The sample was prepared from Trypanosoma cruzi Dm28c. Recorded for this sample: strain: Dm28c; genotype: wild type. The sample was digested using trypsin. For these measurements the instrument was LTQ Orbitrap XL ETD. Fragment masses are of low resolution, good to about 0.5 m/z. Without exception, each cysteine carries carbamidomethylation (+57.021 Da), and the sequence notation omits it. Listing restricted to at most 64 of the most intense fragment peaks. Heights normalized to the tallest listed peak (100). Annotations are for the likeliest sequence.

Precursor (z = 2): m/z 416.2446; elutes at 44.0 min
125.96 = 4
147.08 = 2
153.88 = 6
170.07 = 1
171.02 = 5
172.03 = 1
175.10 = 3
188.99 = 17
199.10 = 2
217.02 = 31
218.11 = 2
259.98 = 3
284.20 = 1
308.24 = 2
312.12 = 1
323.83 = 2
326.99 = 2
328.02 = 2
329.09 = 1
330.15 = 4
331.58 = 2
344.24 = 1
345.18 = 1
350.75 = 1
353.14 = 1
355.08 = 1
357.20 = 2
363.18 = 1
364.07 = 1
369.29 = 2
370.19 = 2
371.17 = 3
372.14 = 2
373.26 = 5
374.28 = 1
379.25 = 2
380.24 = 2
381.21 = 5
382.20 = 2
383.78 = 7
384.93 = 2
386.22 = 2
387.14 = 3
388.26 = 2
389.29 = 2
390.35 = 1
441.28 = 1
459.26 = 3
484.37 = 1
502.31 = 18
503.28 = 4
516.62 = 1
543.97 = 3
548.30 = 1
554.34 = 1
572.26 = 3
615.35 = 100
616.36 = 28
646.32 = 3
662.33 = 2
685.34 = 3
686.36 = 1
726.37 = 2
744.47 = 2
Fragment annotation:
m/z 373.26: y3 +LLK
m/z 502.31: y4 +E
m/z 615.35: y5 +I
m/z 217.02: b2 +SE
m/z 330.15: b3 +I
m/z 459.26: b4 +E
m/z 572.26: b5 +L
m/z 685.34: b6 +L
m/z 199.10: b2-H2O
m/z 188.99: a2
m/z 374.28: y3 M+1
m/z 503.28: y4 M+1
m/z 616.36: y5 M+1
m/z 686.36: b6 M+1
Putative peptide: SEIELLK
Probability correct: 99%
Next best: none found
Modified residues: none
Molecular formula: C37H66N8O13
Error: -0.3 ppm
Explained intensity: 67%
Protein: C2 domain-containing protein (TCDM_11424, V5B4V3)
Position in protein: 257-263
Observed mass: 830.475 Da
Order taken from the database: S1-E2